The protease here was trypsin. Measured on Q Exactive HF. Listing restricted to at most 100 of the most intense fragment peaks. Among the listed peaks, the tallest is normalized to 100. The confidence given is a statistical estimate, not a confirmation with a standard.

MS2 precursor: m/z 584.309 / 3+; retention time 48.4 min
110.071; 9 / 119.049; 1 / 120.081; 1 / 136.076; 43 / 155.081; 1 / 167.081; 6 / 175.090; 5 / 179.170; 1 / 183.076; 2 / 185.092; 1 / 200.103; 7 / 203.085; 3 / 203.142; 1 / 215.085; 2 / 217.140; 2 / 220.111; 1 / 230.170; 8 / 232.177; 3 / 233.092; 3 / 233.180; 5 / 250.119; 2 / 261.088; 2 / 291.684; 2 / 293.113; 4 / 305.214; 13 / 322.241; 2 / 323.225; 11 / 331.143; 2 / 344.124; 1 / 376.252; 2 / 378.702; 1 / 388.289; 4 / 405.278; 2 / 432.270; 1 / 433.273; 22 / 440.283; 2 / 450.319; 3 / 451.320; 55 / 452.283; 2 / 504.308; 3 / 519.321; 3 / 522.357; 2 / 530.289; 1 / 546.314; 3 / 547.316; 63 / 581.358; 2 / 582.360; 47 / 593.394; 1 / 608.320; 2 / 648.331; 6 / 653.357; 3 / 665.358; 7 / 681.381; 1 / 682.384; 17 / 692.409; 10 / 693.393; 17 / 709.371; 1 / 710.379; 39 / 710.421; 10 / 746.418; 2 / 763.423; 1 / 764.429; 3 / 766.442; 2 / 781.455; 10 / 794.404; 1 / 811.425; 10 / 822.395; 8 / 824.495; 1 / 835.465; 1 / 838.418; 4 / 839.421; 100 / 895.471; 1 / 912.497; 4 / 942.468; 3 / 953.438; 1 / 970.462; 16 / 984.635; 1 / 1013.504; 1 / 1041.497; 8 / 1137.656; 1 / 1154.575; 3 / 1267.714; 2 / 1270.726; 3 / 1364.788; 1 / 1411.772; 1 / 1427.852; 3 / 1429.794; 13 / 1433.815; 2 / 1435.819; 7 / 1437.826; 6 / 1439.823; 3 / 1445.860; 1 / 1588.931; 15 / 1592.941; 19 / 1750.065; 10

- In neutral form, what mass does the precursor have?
  Computed: 1749.905 Da. Method: (m/z − 1.00728) × 3.

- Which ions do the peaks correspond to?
  y_1 +K(tmtpro): 451.320
y_2 +M: 582.360
y_2++: 291.684
y_3 +Q: 710.421
y_4 +A: 781.455
y_5 +M: 912.497
b_1 +(tmtpro)-Q: 433.273
b_2 +N: 547.316
b_3 +Y: 710.379
b_4 +E: 839.421
b_5 +M: 970.462
b_6 +A: 1041.497
y_3-H2O: 692.409
y_3-NH3: 693.393
y_4-NH3: 764.429
y_5-NH3: 895.471
b_2-NH3: 530.289
b_4-NH3: 822.395
b_5-NH3: 953.438
a_1: 405.278
a_2: 519.321
a_3: 682.384
a_4: 811.425
a_5: 942.468
a_6: 1013.504
MA-CO internal: 175.090
AQ internal: 200.103
MA internal: 203.085
EM internal: 261.088
YE internal: 293.113
MAQ internal: 331.143
imm Y: 136.076
intact tag: 305.214

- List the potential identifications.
  * (tmtpro)-QNYEMAQMK(tmtpro) (prob. 99%)

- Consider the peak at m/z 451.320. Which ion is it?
  m/z 451.320 represents y_1, namely the last residue (K), charge 1+.

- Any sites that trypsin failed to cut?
  The peptide contains none.

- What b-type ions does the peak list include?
  b1, b2, b3, b4, b5 and b6.

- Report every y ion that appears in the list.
  y1, y2, y3, y4 and y5.